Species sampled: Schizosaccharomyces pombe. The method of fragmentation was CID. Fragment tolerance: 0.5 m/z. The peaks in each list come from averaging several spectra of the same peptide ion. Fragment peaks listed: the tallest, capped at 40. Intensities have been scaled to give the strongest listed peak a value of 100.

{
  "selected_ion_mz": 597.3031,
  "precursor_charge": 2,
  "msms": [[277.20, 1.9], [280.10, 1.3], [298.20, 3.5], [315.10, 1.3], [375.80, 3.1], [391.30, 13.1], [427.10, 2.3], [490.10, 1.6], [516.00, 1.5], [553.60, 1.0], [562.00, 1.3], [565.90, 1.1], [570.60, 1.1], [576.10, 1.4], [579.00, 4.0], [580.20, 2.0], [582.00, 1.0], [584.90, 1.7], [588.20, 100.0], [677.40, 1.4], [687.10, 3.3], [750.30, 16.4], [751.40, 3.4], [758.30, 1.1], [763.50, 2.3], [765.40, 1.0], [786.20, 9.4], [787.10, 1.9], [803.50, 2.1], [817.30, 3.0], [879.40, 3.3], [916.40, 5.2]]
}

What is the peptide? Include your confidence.
QWEPYVPFK
Conf.: almost certain

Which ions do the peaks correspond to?
298.20 = b2-NH3+ | 375.80 = y6++ | 391.30 = y3+ | 427.10 = b3-NH3+ | 588.20 = precursor-H2O++ | 687.10 = b5-NH3+ | 750.30 = y6+ | 751.40 = y6+ isotope | 786.20 = b6-NH3+ | 787.10 = b6-NH3+ isotope | 803.50 = b6+ | 879.40 = y7+

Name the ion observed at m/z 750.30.
At m/z 750.30: y6+, corresponding to the last 6 residues (PYVPFK), charge 1+.

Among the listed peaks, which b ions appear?
b6.

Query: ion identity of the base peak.
The peak at m/z 588.20 is precursor-H2O++: the whole peptide after loss of water.

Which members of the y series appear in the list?
y3, y6 and y7.